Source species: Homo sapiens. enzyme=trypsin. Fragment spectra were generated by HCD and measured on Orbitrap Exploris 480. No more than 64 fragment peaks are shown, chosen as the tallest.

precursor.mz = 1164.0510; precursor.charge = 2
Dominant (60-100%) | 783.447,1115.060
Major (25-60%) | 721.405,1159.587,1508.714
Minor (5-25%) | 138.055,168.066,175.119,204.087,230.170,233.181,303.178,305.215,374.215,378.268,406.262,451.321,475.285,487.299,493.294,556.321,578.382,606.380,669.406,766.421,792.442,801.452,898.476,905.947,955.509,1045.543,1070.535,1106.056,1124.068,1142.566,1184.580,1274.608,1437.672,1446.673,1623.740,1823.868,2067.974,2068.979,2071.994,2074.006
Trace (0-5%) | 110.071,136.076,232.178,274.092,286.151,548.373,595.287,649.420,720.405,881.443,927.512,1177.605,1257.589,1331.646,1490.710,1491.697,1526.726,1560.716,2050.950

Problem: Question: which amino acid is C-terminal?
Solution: The residue is arginine (R).

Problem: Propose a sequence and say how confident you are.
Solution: (tmtpro)-TSIDAYDNFDNIS(ph)LAQR - 99%

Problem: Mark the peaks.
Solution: 175.12 is y1, 303.18 is y2, 374.22 is y3, 487.30 is y4, 406.26 is b1, 493.29 is b2, 606.38 is b3, 721.41 is b4, 792.44 is b5, 955.51 is b6, 1070.54 is b7, 1184.58 is b8, 1331.65 is b9, 1446.67 is b10, 1560.72 is b11, 286.15 is y2-NH3, 556.32 is y5-H3PO4, 669.41 is y6-H3PO4, 783.45 is y7-H3PO4, 898.48 is y8-H3PO4, 1045.54 is y9-H3PO4, 1159.59 is y10-H3PO4, 1274.61 is y11-H3PO4, 1437.67 is y12-H3PO4, 1508.71 is y13-H3PO4, 1623.74 is y14-H3PO4, 1823.87 is y16-H3PO4, 475.29 is b2-H2O, 378.27 is a1, 578.38 is a3, 927.51 is a6, 1115.06 is precursor-H3PO4++, 136.08 is Y immonium, 305.22 is cleaved tag

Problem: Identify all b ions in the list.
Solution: b1, b2, b3, b4, b5, b6, b7, b8, b9, b10 and b11.